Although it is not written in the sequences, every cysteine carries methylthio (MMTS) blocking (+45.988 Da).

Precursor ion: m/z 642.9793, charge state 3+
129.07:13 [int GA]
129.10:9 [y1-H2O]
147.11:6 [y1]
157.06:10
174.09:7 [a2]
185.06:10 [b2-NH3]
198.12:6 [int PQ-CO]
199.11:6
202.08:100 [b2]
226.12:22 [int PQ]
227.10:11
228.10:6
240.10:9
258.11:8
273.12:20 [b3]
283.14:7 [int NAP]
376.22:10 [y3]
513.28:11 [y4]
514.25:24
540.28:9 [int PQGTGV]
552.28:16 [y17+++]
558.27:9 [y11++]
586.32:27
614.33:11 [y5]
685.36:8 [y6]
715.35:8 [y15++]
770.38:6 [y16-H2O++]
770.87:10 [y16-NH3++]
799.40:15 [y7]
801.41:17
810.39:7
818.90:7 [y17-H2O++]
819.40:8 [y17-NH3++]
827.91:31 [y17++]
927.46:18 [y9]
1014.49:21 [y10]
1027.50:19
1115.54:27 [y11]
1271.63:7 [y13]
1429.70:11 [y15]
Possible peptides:
#1 SNAPQGTGVTSGANATHTQK (high, 99%)
Modified residues: none
Chemical formula: C77H127N27O31
Calculated monoisotopic mass: 1925.9191 Da
Explained intensity: 75%
Bond coverage: 13 of 19
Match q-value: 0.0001
Measured neutral mass: 1925.916 Da

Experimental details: Taxonomy: Marchantia polymorpha. Peptides were generated by digestion with trypsin. Precursors were fragmented using HCD; instrument: Orbitrap Exploris 480.